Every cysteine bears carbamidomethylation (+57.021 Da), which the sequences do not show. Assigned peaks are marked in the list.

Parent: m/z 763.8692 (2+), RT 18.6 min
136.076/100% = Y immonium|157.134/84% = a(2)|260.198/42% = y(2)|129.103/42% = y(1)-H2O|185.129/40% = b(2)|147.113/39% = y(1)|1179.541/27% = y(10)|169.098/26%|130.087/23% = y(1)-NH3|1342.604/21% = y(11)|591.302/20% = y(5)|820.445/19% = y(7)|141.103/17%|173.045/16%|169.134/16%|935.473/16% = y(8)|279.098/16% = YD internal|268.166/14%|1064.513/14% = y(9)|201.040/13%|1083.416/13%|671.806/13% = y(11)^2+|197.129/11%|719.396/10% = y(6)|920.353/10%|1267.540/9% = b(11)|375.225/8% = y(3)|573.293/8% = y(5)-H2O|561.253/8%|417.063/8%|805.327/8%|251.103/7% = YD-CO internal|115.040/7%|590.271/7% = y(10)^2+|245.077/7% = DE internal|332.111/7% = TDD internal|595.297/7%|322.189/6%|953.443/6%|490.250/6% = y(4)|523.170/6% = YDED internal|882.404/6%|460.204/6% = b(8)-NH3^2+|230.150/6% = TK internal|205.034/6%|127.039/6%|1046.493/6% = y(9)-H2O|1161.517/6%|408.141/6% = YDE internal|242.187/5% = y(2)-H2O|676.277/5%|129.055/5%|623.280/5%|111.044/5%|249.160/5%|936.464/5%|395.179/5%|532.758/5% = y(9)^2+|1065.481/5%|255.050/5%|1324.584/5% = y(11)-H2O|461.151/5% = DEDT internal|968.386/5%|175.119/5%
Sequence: ALYDEDTKTDDLK
Confidence in the match: very high
Close rivals: none in contention
Calculated mass: 1525.7148 Da | Error: +5.9 ppm | Backbone bonds with an ion: 11 of 12 | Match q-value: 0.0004 | Organism: Plasmodium falciparum

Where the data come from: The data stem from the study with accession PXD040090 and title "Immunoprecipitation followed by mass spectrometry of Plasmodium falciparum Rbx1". Source species: Plasmodium falciparum 3D7. Experimental condition: treatment: Myc-Trap immunoprecipitation; extract: anti-Myc immunoprecipitate eluate. Protease: trypsin. Mass spectrometer Q Exactive HF, fragmentation HCD.